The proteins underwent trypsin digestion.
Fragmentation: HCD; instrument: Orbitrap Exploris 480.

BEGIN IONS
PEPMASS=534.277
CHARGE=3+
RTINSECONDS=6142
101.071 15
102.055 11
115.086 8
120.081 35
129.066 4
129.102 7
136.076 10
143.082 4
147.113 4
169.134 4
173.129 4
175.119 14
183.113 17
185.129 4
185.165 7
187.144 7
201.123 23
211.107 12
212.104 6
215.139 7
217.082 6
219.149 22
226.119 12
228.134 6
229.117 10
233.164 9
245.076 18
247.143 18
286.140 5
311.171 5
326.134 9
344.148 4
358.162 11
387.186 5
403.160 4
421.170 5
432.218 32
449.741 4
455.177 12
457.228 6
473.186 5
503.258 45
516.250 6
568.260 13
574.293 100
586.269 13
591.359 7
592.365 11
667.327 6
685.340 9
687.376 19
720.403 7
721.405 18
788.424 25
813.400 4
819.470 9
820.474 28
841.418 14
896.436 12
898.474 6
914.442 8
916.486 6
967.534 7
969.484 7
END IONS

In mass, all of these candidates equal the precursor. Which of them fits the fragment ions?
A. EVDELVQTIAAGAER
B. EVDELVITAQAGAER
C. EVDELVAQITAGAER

A.

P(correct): 99%
Matched peaks:
| m/z | ion |
|---|---|
| 574.29 | y(6) |
| 503.26 | y(5) |
| 432.22 | y(4) |
| 788.42 | y(8) |
| 201.12 | a(2) |
| 687.38 | y(7) |
| 245.08 | int. DE |
| 101.07 | imm(Q) |
| 175.12 | y(1) |
| 586.27 | b(5) |
| 568.26 | b(5)-H2O |
| 896.44 | b(8)-H2O |
| 211.11 | b(2)-H2O |
| 455.18 | b(4)-H2O |
| 358.16 | int. DEL |
| 102.06 | a(1) |
| 229.12 | b(2) |
| 326.13 | b(3)-H2O |
| 685.34 | b(6) |
| 115.09 | int. AA-CO |
| 914.44 | b(8) |
| 187.14 | int. TI-CO |
| 215.14 | int. TI |
| 916.49 | y(9) |
| 457.23 | int. VDEL |
| 667.33 | b(6)-H2O |
| 898.47 | y(9)-H2O |
| 217.08 | int. DE-CO |
| 228.13 | int. VQ |
| 473.19 | b(4) |
| 143.08 | int. AA |
| 813.40 | b(7) |
| 344.15 | b(3) |
| 185.13 | int. IA |
| 129.07 | int. AG |
| 449.74 | y(9)-H2O++ |